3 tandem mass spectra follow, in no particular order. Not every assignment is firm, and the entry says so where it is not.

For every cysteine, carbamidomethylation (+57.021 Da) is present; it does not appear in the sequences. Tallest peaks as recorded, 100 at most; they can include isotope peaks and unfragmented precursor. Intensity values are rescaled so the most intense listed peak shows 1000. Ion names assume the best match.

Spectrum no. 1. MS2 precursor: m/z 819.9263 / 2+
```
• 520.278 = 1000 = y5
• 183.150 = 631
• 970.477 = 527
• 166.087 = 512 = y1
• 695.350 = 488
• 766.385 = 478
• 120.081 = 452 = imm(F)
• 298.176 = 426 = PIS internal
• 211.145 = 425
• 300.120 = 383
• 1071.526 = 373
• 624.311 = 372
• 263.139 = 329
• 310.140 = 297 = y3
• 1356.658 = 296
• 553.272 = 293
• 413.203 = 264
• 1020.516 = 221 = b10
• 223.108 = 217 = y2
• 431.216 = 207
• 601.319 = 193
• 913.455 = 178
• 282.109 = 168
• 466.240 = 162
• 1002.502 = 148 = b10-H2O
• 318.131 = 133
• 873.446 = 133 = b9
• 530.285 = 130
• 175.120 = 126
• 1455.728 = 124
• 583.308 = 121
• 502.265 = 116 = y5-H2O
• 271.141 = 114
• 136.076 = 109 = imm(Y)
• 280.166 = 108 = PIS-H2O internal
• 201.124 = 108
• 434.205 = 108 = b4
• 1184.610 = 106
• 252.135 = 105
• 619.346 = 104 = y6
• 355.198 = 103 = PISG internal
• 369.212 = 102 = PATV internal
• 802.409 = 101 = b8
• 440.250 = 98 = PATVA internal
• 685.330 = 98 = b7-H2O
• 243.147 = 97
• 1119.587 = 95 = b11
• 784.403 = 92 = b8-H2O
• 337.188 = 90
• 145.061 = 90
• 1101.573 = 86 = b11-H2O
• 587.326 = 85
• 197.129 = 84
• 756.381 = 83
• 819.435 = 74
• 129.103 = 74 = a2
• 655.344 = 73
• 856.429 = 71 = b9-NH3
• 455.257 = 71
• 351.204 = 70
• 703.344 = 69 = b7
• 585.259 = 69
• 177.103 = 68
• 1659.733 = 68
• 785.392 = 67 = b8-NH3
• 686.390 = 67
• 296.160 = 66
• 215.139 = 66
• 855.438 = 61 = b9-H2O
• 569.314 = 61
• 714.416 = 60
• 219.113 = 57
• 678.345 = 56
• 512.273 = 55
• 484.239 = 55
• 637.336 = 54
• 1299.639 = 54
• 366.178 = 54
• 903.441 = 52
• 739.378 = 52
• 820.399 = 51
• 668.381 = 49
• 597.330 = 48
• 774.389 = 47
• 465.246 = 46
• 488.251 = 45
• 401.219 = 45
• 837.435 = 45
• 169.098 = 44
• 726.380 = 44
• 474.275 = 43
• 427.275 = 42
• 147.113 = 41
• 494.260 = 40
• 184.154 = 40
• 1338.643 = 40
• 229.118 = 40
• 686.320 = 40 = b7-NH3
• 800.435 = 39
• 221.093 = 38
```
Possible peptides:
1) VGYNPATVAFVPISGF	confident
Modified residues: none
Precursor mass error: -4.4 ppm
Neutral mass: 1637.838 Da

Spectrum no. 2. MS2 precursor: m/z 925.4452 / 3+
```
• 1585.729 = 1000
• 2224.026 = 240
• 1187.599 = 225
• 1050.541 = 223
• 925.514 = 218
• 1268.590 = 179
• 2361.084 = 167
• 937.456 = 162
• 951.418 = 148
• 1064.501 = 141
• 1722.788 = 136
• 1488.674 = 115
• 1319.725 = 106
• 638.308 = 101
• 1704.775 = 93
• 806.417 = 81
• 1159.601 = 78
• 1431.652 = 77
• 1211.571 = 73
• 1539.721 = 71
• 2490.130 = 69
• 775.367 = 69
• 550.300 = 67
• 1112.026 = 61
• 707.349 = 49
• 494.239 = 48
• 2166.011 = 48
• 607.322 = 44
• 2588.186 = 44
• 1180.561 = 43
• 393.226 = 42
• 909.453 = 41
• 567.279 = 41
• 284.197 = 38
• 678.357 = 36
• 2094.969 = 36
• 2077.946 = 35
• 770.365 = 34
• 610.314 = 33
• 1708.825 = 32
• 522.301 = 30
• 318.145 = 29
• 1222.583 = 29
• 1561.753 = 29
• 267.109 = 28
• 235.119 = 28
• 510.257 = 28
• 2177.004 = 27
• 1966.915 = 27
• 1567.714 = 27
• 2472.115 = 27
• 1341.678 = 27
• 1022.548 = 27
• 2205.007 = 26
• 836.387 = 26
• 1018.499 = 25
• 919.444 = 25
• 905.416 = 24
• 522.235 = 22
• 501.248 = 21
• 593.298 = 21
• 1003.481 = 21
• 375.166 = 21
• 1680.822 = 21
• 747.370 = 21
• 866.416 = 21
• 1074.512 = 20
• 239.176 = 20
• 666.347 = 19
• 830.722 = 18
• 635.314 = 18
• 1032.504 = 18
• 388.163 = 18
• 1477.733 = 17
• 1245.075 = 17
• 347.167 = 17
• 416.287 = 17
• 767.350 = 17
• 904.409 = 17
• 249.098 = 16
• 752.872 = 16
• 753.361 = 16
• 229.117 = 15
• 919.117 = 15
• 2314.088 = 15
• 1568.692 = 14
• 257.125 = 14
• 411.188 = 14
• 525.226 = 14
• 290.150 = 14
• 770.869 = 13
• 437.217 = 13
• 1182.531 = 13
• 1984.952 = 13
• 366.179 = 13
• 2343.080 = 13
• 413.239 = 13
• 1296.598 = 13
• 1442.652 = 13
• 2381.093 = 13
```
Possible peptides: no confident match
Neutral mass: 2773.314 Da

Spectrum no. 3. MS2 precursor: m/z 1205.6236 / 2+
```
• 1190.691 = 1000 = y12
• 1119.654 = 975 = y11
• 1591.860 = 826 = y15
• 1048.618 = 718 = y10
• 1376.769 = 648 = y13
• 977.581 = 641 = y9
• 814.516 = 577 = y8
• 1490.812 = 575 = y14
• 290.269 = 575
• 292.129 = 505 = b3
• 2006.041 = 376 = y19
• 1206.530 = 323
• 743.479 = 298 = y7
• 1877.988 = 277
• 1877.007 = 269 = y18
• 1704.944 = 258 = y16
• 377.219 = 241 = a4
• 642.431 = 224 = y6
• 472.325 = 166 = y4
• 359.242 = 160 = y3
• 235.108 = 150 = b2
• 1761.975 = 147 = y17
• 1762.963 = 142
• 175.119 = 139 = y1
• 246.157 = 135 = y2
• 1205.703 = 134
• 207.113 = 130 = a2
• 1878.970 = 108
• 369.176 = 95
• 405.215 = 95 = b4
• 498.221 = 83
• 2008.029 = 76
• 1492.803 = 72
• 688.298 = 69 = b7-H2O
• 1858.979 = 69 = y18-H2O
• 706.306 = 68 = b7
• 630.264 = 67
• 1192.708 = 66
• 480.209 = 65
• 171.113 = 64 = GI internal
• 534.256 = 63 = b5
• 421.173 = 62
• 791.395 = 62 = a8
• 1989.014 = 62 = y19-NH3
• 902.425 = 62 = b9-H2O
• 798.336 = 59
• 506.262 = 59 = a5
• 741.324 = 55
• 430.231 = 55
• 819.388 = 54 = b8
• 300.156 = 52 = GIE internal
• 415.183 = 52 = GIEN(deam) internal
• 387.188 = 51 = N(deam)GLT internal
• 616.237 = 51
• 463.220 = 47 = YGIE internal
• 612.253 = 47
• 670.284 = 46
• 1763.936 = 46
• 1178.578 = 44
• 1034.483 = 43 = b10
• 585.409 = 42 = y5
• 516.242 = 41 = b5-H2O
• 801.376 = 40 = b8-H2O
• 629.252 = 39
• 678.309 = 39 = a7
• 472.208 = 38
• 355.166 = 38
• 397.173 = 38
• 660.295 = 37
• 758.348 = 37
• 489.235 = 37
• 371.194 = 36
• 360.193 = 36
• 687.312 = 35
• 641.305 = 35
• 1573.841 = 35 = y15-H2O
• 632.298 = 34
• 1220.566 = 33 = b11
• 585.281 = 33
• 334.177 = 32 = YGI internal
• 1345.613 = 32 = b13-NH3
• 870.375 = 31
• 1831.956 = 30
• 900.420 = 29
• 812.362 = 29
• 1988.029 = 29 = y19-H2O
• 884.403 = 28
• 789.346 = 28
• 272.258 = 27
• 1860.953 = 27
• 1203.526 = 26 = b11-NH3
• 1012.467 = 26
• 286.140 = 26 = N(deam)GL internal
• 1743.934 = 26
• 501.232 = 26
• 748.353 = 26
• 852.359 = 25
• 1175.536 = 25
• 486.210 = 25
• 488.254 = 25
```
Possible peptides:
1) AYGIEN(deam)GLTNWAAAYATGLLLAR	confident
Modified residues: deamidation on N6
Precursor mass error: -0.1 ppm
Neutral mass: 2409.233 Da

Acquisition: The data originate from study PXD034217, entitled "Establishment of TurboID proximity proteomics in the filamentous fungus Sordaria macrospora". The sample was obtained from Sordaria macrospora. Protein cleavage by trypsin. Tandem mass spectra were obtained on Q Exactive HF. Peaks come from MaxQuant's processed lists, in which most multiply charged fragments are given as 1+.